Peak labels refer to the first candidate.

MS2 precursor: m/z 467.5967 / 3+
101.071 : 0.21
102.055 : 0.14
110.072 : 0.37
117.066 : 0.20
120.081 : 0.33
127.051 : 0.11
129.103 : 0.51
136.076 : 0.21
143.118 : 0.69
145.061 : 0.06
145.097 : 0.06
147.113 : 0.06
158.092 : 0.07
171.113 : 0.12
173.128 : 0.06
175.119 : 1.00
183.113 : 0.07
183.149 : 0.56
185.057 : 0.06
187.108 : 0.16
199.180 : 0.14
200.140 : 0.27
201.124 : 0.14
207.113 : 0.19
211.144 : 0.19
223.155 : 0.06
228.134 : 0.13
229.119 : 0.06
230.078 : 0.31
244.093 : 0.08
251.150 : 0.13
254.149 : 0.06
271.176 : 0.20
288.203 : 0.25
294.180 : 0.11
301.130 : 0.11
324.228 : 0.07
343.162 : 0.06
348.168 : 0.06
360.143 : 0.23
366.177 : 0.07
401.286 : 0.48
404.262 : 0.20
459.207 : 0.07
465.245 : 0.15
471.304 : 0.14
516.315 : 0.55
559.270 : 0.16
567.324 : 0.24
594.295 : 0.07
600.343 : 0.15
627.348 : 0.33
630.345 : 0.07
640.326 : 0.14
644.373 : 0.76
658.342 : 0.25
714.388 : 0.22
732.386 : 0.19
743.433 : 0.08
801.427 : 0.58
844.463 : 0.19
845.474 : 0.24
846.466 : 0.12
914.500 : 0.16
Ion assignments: 175.12 is y1, 288.20 is y2, 401.29 is y3, 516.32 is y4, 644.37 is y5, 743.43 is y6, 200.14 is b2, 559.27 is b5, 658.34 is b6, 158.09 is y1-NH3, 271.18 is y2-NH3, 627.35 is y5-NH3, 183.11 is b2-NH3, 640.33 is b6-H2O, 630.35 is a6, 343.16 is int(VQD), 360.14 is int(TEE), 459.21 is int(TEEV), 101.07 is Imm-Q, 102.06 is Imm-E
Peptide matches:
* AKTEEVVQDILR (confidence 99%)
Modified residues: none
Monoisotopic mass: 1399.7671 Da
Precursor mass error: +0.8 ppm
Bonds covered: 8 of 11
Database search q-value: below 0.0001
Organism: Neurospora crassa
Precursor neutral mass: 1399.768 Da
Stretches of unproven order: A1-K2, T3-E5

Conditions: The specimen is from Neurospora crassa. Cleavage enzyme: trypsin. Which instrument? Q Exactive.